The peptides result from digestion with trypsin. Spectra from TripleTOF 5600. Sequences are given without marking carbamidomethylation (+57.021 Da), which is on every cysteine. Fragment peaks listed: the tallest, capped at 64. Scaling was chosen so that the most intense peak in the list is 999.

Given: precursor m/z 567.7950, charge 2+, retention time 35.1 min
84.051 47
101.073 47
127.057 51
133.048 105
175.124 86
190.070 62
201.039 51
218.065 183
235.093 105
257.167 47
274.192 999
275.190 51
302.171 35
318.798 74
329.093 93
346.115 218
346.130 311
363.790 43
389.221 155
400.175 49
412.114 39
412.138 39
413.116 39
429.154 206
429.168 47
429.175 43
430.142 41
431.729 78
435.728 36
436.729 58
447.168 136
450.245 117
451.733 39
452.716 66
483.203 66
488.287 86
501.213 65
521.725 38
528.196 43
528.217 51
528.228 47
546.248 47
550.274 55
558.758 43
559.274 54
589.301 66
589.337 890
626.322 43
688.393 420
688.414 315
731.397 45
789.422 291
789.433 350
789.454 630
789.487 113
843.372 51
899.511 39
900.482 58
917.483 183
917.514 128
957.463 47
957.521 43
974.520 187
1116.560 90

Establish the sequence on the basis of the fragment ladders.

At charge 2+, a precursor m/z of 567.7950 gives a neutral mass of 1133.575 Da.

We read the y series from the C-terminus, starting from water plus a proton (19.018):
y1 175.124: +156.106 = R
y2 274.192: +99.068 = V
y3 389.221: +115.029 = D
y4 488.287: +99.066 = V
y5 589.337: +101.050 = T
y6 688.393: +99.056 = V
y7 789.454: +101.061 = T
y8 917.514: +128.060 = Q
y9 974.520: +57.006 = G
What is left from the last y ion to MH+: 160.06 = C(+57.02)

In the b series, reading runs from the N-terminus and begins at a proton (1.007):
b2 218.065: +217.058 = possibly C(+57.02) + G
b3 346.115: +128.050 = Q
b4 447.168: +101.053 = T
b5 546.248: +99.080 = V

CGQTVTVDVR, calculated mass 1133.550 Da, is the peptide that was matched.

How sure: high, 99%
Fragment matches:
ion	m/z
y1	175.124
y2	274.192
y3	389.221
y4	488.287
y5	589.337
y6	688.393
y7	789.454
y8	917.514
y9	974.520
b2	218.065
b3	346.115
b4	447.168
b5	546.248
y2-NH3	257.167
y8-H2O	899.511
y8-NH3	900.482
y8-H2O²⁺	450.245
y9-NH3	957.521
b3-NH3	329.093
b4-H2O	429.154
b4-NH3	430.142
b5-H2O	528.228
b8-H2O	843.372
a1	133.048
a2	190.070
precursor-H2O²⁺	558.758
precursor-NH3²⁺	559.274
int TVT	302.171
imm Q	101.073
y2 M+1	275.190